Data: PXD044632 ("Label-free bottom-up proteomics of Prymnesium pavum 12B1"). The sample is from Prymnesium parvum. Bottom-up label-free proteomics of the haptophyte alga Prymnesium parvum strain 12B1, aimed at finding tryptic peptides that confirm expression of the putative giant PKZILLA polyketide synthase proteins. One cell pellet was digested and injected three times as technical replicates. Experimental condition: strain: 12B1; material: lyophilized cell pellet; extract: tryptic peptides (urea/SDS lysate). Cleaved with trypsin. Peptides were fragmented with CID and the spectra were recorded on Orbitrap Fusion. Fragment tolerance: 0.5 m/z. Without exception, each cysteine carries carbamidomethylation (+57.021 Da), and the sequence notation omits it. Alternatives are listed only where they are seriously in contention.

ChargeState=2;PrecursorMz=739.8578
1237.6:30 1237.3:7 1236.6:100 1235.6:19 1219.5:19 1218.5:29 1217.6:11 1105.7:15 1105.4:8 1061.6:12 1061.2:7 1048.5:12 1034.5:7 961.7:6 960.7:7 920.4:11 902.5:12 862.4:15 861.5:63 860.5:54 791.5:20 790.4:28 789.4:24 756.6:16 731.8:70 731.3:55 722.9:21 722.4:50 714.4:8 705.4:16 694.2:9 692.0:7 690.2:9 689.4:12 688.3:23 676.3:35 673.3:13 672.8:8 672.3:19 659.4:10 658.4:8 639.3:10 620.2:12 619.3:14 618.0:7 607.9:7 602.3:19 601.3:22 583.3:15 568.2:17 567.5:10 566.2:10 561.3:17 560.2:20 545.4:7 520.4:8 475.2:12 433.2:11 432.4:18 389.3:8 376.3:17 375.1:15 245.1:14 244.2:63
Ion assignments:
244.2: y2
375.1: y3
432.4: y4
560.2: y5
688.3: y6
789.4: y7
860.5: y8
520.4: b5
619.3: b6
1235.6: b12
601.3: b6-H2O
672.3: b7-H2O
902.5: b9-NH3
1217.6: b12-H2O
1218.5: b12-NH3
731.3: precursor-H2O^2
731.8: precursor-NH3^2
689.4: y6 isotope
1219.5: b12-NH3 isotope
Candidates, best first:
- TTSETVATQQGMPK (prob. 0.99)
Modified residues: none | Calculated monoisotopic mass: 1477.7083 Da | Precursor error: -4.9 ppm | Explained intensity: 40% | Backbone bonds with an ion: 8 of 13 | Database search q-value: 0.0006 | Neutral mass: 1477.701 Da